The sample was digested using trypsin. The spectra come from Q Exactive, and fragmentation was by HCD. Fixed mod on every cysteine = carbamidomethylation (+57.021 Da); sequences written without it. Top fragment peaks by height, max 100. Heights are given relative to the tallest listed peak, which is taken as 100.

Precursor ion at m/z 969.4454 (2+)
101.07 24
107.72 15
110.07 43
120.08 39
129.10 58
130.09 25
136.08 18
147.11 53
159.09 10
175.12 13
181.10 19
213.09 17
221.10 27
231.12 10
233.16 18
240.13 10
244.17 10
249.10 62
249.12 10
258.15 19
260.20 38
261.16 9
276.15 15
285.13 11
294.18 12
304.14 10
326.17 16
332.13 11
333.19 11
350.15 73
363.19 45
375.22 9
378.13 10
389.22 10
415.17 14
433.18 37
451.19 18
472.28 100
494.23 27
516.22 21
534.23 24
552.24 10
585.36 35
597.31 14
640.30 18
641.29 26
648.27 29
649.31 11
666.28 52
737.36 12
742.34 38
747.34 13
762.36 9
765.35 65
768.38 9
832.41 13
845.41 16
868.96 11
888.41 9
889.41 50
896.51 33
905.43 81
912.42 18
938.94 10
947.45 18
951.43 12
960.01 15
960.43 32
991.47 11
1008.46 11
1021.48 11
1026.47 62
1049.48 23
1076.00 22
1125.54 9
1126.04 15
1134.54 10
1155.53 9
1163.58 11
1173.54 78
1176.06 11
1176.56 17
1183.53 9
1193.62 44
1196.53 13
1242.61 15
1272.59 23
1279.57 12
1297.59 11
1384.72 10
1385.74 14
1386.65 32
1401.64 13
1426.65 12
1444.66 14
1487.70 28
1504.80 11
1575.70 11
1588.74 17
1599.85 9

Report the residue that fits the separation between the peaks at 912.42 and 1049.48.
They sit 137.06 apart, and that matches histidine (H) (residue mass 137.06).

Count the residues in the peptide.
Its length is 16 residues.

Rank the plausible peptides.
[Gln->pyro-Glu]-QHTTTNVFHFTFMSEK (prob. 99%)

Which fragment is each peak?
immonium Q 101.07, immonium H 110.07, immonium F 120.08, y1-H2O 129.10, y1-NH3 130.09, y1 147.11, a2 221.10, b2 249.10, int(FT) 249.12, y2-H2O 258.15, y2 276.15, int(FH) 285.13, b3-H2O 332.13, b3 350.15, y3 363.19, b4-H2O 433.18, b4 451.19, y4 494.23, b5-H2O 534.23, b5 552.24, b11-H2O 2+ 640.30, y5 641.29, b6-H2O 648.27, b11 2+ 649.31, b6 666.28, a7 737.36, y6 742.34, b7-H2O 747.34, b7 765.35, y14 2+ 845.41, y7 889.41, b8 912.42, parent-H2O 2+ 960.43, y8-H2O 1008.46, a9 1021.48, y8 1026.47, b9 1049.48, y9-H2O 1155.53, y9 1173.54, b11-H2O 1279.57, b11 1297.59, y11 1386.65, b12-H2O 1426.65, b12 1444.66, y12 1487.70, b13 1575.70, y13 1588.74

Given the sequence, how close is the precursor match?
We calculate m/z 969.4462, so the error is -0.8 ppm.

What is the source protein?
Acyl-coenzyme A thioesterase 9, mitochondrial (ACOT9, Q9Y305), residues 384 to 399.

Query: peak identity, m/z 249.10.
The identity of the m/z 249.10 peak is b2: the first 2 residues (QH), charge 1+.

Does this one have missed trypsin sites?
The peptide contains none.